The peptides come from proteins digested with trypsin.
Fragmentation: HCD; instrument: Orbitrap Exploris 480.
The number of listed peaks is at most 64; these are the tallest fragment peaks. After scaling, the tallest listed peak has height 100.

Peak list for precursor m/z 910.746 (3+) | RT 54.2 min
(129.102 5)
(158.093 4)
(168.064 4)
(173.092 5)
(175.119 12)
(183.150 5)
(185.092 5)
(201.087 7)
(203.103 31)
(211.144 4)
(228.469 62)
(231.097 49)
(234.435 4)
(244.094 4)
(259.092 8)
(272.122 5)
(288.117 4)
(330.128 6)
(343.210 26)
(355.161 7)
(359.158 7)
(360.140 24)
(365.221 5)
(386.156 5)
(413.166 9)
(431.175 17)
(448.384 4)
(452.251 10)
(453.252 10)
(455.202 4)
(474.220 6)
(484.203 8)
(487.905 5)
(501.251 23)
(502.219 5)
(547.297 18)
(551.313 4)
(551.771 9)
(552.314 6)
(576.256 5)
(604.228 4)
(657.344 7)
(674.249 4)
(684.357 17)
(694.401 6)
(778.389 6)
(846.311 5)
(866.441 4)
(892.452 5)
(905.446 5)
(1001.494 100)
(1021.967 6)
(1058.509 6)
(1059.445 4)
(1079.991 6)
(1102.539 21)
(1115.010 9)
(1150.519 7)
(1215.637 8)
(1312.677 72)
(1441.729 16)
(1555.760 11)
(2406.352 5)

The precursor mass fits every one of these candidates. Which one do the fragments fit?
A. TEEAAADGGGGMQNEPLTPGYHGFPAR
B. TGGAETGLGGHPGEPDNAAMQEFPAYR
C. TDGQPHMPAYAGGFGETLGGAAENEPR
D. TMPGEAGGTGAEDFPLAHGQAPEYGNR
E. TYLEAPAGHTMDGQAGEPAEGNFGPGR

Candidate A.

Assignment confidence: confident
What each peak is: 1001.494 y9 | 1312.677 y12 | 231.097 b2 | 203.103 a2 | 343.210 y3 | 360.140 b3 | 501.251 y9^2 | 1102.539 y10 | 547.297 y5 | 431.175 b4 | 684.357 y6 | 1441.729 y13 | 175.119 y1 | 1555.760 y14 | 1115.010 y22^2 | 551.771 y10^2 | 413.166 b4-H2O | 484.203 b5-H2O | 259.092 EE internal | 1215.637 y11 | 1150.519 y23^2 | 201.087 EA internal | 330.128 EEA internal | 474.220 a5 | 778.389 y14^2 | 1021.967 y20^2 | 272.122 EAA internal | 502.219 b5 | 173.092 EA-CO internal | 183.150 PL-CO internal | 455.202 PGYH internal | 244.094 NE internal | 158.093 y1-NH3 | 211.144 PL internal